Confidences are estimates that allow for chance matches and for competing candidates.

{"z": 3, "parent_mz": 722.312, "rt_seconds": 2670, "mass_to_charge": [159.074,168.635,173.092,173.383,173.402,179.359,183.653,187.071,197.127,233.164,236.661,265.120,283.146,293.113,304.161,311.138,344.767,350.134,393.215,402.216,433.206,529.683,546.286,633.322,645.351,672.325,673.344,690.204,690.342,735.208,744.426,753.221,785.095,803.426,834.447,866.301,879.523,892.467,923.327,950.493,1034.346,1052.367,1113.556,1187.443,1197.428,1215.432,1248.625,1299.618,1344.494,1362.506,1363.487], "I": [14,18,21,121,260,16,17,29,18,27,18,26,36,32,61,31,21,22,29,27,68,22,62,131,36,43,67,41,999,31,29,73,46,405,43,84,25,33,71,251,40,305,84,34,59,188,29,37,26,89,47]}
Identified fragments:
mz,ion
304.161,y2
433.206,y3
546.286,y4
633.322,y5
690.342,y6
803.426,y7
402.216,y7^2
950.493,y8
1113.556,y9
1299.618,y11
293.113,b2
753.221,b6
866.301,b7
923.327,b8
1052.367,b9
1215.432,b10
1362.506,b11
672.325,y6-H2O
393.215,y7-H2O^2
735.208,b6-H2O
1197.428,b10-H2O
1344.494,b11-H2O
265.120,a2
1187.443,a10
187.071,int. GE
283.146,int. YF-CO
311.138,int. YF
350.134,int. GEY
Suggested sequence: YEDDDDIGEYFLGSIEER
Reliability: 0.99
Modified residues: none
Share of listed intensity explained: 77%
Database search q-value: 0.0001
Protein: Transcription elongation factor GreA (greA, A0A0D8FW35)
Protein positions: 98-115
Protein's organism: Ferrimicrobium acidiphilum
Neutral mass: 2163.914 Da
Stretches of unproven order: Y1-E2, E17-R18

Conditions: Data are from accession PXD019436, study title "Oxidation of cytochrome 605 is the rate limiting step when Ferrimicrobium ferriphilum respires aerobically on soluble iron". The sample material stems from Ferrimicrobium acidiphilum DSM 19497. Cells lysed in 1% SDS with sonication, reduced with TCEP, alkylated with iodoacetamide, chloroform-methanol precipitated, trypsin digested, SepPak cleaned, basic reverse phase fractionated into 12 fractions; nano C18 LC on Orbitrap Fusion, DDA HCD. Sample details: run type: fraction series; strain: DSM 19497; material: cells; fraction: basic reverse phase fraction 05. Protease for the digest: trypsin. The spectra come from Orbitrap Fusion, and fragmentation was by HCD.